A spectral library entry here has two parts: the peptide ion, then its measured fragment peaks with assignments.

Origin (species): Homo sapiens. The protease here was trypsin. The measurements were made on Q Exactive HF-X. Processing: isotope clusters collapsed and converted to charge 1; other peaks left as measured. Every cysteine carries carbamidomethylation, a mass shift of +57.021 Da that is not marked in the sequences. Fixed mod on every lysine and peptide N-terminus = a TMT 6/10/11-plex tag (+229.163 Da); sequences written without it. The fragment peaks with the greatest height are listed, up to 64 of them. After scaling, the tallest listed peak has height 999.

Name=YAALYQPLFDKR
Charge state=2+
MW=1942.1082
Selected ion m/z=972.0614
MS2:
[101.071, 31] = immonium Q
[110.072, 113]
[120.081, 40] = immonium F
[136.076, 86] = immonium Y
[155.127, 32]
[156.124, 35]
[169.134, 68]
[173.150, 69]
[175.119, 192] = y1
[176.160, 45]
[186.154, 52]
[188.160, 55]
[197.129, 54]
[230.171, 999] = whole tag
[313.245, 31]
[329.240, 55]
[365.240, 197] = a1
[376.277, 121]
[393.235, 387] = b1
[422.132, 31]
[436.277, 86] = a2
[464.272, 364] = b2
[472.346, 65]
[473.329, 43]
[505.320, 32]
[507.314, 74] = a3
[515.351, 172] = y2-NH3
[532.379, 935] = y2
[535.310, 517] = b3
[586.357, 56]
[620.399, 59] = a4
[648.394, 369] = b4
[723.416, 104]
[747.448, 42]
[783.463, 40] = a5
[811.458, 182] = b5
[829.493, 50]
[848.512, 34]
[886.482, 41]
[939.517, 82] = b6
[940.519, 119]
[943.574, 119]
[987.587, 38] = y6-NH3
[988.590, 54]
[1004.612, 217] = y6
[1015.524, 59]
[1115.649, 68] = y7-NH3
[1132.673, 50] = y7
[1144.566, 71]
[1161.593, 31]
[1272.626, 103]
[1295.734, 131] = y8
[1409.823, 79]
[1411.749, 67] = b10
[1480.859, 78]
[1551.897, 99]
[1714.961, 55]
[1768.973, 34]
[1770.977, 56]
[1785.994, 131]
[1788.002, 259]
[1884.093, 47]
[1927.099, 104]
[1944.127, 577]
Estimated confidence: 99%

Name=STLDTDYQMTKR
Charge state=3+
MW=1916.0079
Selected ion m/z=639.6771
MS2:
[101.071, 67] = immonium Q
[110.072, 145]
[112.087, 49] = immonium R-NH3
[120.081, 38]
[136.076, 312] = immonium Y
[155.126, 35]
[156.123, 34]
[158.093, 38] = y1-NH3
[173.150, 93]
[175.119, 258] = y1
[175.157, 48]
[176.160, 61]
[186.153, 56]
[188.160, 76]
[230.171, 999] = whole tag
[248.182, 68]
[289.208, 69] = a1
[313.244, 37]
[315.260, 33]
[317.203, 281] = b1
[376.277, 97]
[379.210, 60]
[418.251, 72] = b2
[452.272, 156]
[462.256, 35]
[471.350, 41]
[480.267, 271]
[497.294, 36]
[503.338, 42] = a3
[515.351, 36] = y2-NH3
[542.387, 52]
[549.289, 73]
[613.426, 42]
[616.401, 48] = y3-NH3
[646.363, 222] = b4
[747.448, 46] = y4-NH3
[862.438, 323] = b6
[899.468, 116]
[935.498, 33]
[1022.590, 40]
[1025.501, 50] = b7
[1032.648, 69]
[1055.590, 553] = y6
[1060.647, 255]
[1095.637, 63]
[1114.539, 40]
[1121.782, 128]
[1123.790, 74]
[1161.710, 58]
[1179.717, 447]
[1207.713, 319]
[1214.741, 74]
[1250.754, 269]
[1271.664, 180] = y8
[1278.750, 195]
[1278.908, 636]
[1387.695, 49]
[1601.827, 42]
[1603.771, 43]
[1687.852, 76]
[1742.878, 64]
[1760.899, 436]
[1873.998, 58]
[1918.023, 606]
Estimated confidence: 99%

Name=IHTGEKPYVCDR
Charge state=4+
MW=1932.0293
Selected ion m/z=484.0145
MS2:
[102.055, 60] = immonium E
[110.072, 379] = immonium H
[112.087, 37] = immonium R-NH3
[120.081, 90]
[136.076, 48] = immonium Y
[155.126, 29]
[156.124, 30]
[157.126, 31]
[158.093, 34] = y1-NH3
[159.077, 38]
[173.150, 49]
[175.120, 296] = y1
[214.171, 53]
[226.663, 179]
[230.171, 999] = whole tag
[233.129, 85]
[240.661, 90] = b2 2+
[248.182, 44]
[261.124, 67]
[282.180, 30] = b3-H2O 2+
[282.681, 33]
[313.245, 53]
[315.260, 168] = a1
[330.271, 39]
[343.255, 305] = b1
[376.277, 114]
[386.262, 56]
[424.252, 30]
[433.151, 52] = y3-NH3
[450.178, 76] = y3
[451.809, 58]
[459.314, 29]
[480.315, 138] = b2
[487.308, 45]
[535.357, 63]
[544.331, 42] = internal GEK
[549.246, 111] = y4
[581.362, 52] = b3
[592.378, 78]
[594.358, 32]
[620.374, 92] = b4-H2O
[638.385, 51] = b4
[712.310, 124] = y5
[721.420, 56]
[746.487, 45]
[748.493, 53]
[749.417, 89] = b5-H2O
[767.426, 51] = b5
[809.363, 214] = y6
[903.613, 486]
[946.658, 63]
[967.609, 111]
[1078.681, 87]
[1096.690, 36] = a6
[1106.677, 100] = b6-H2O
[1124.686, 103] = b6
[1166.623, 77] = y7
[1292.847, 165]
[1295.859, 58]
[1353.690, 111]
[1385.950, 40]
[1450.976, 296]
[1454.740, 47]
[1916.035, 56]
Estimated confidence: 99%

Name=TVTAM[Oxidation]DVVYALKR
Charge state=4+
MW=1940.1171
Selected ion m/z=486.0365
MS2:
[120.081, 60]
[136.076, 177] = immonium Y
[138.055, 73]
[171.150, 43]
[173.150, 36]
[175.119, 232] = y1
[187.108, 138] = internal DV-CO
[199.072, 43]
[201.650, 49]
[215.103, 95] = internal DV
[230.171, 602] = whole tag
[235.145, 69] = internal VY-CO
[263.071, 98] = internal M[Oxidation]D
[263.140, 54] = internal VY
[270.109, 35]
[288.204, 56]
[303.224, 59] = a1
[313.245, 38]
[314.172, 55] = internal DVV
[331.219, 320] = b1
[334.107, 37] = internal AM[Oxidation]D
[334.177, 36] = internal VYA
[376.277, 36]
[386.260, 42]
[402.292, 86] = a2
[412.277, 38] = b2-H2O
[430.287, 426] = b2
[443.283, 54]
[458.330, 270]
[503.340, 46] = a3
[513.325, 454] = b3-H2O
[515.352, 62] = y2-NH3
[531.335, 507] = b3
[556.367, 125]
[558.346, 43]
[574.378, 87] = a4
[584.362, 198] = b4-H2O
[601.860, 81]
[602.373, 520] = b4
[628.436, 62] = y3-NH3
[699.474, 85] = y4-NH3
[702.436, 59]
[710.441, 41]
[716.500, 144] = y4
[724.445, 39]
[728.452, 65]
[800.437, 143] = b6-CH4SO
[821.506, 51]
[824.515, 43]
[853.500, 35]
[862.537, 125] = y5-NH3
[864.435, 68] = b6
[871.510, 101]
[879.563, 556] = y5
[920.575, 43]
[978.632, 999] = y6
[1037.609, 140]
[1077.701, 473] = y7
[1087.686, 45]
[1157.694, 37]
[1192.728, 598] = y8
[1275.765, 270] = y9-CH4SO
[1346.802, 97] = y10-CH4SO
[1457.036, 60]
Estimated confidence: 99%